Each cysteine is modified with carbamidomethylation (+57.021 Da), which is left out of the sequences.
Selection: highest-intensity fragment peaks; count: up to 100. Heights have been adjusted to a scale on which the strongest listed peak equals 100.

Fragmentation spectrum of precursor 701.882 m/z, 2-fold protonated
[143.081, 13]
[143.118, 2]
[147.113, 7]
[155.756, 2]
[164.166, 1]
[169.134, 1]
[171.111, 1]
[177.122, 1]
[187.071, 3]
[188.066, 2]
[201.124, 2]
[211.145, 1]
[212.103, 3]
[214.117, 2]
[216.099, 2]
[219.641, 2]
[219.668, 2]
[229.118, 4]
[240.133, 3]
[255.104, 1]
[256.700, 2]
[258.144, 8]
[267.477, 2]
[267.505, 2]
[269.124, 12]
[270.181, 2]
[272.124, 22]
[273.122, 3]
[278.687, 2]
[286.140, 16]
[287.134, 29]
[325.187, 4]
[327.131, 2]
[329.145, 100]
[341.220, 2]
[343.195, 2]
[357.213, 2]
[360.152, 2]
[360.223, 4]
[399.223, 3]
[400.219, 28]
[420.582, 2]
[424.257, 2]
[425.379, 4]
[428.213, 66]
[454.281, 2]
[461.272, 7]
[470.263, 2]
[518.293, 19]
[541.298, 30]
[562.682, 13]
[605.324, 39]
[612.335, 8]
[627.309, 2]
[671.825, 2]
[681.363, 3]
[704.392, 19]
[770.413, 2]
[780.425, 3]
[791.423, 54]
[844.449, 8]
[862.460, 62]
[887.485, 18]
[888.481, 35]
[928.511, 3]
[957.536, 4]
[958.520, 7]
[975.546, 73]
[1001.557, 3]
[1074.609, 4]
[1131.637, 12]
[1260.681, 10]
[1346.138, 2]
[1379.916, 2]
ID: (+43.01)-VEGVLASVSGTNVK
Conf.: 99%
Close rivals: none
PTMs: carbamylation on the N-terminus | Chemical formula: C59H103N17O22 | Intensity explained: 78% | Bond coverage: 12 of 13 | Source protein: Protein strawberry notch homolog 1 (SBNO1, A3KN83) | Position in protein: 1318-1331 | Protein's organism: Homo sapiens | Observed mass: 1401.749 Da | Order taken from the database: N12-V13
Peak annotations: b1 = 143.081; y1 = 147.113; internal-EG = 187.071; internal-NV = 214.117; internal-TN = 216.099; internal-ASV-H2O = 240.133; internal-ASV = 258.144; internal-GVL = 270.181; b2 = 272.124; internal-EGV = 286.140; b3 = 329.145; internal-GVLA = 341.220; y3-NH3 = 343.195; internal-SGTN = 360.152; y3 = 360.223; internal-EGVL = 399.223; a4 = 400.219; b4 = 428.213; y4 = 461.272; y5 = 518.293; b5 = 541.298; y6 = 605.324; b6 = 612.335; b7-H2O = 681.363; y7 = 704.392; b8-H2O = 780.425; y8 = 791.423; y9-H2O = 844.449; y9 = 862.460; y10-H2O = 957.536; y10-NH3 = 958.520; y10 = 975.546; y11 = 1074.609; y12 = 1131.637; y13 = 1260.681

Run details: This one is from Homo sapiens. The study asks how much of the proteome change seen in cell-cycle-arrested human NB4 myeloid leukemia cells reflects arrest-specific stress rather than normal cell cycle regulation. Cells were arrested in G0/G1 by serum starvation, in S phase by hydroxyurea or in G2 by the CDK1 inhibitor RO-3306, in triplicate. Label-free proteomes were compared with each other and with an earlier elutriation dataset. Experimental condition: strain: NB4; material: cells; medium: RPMI-1640; method: label-free nanoLC-MS/MS, Q Exactive, Top10 HCD. Peptides were generated by digestion with trypsin. Precursors were fragmented using HCD.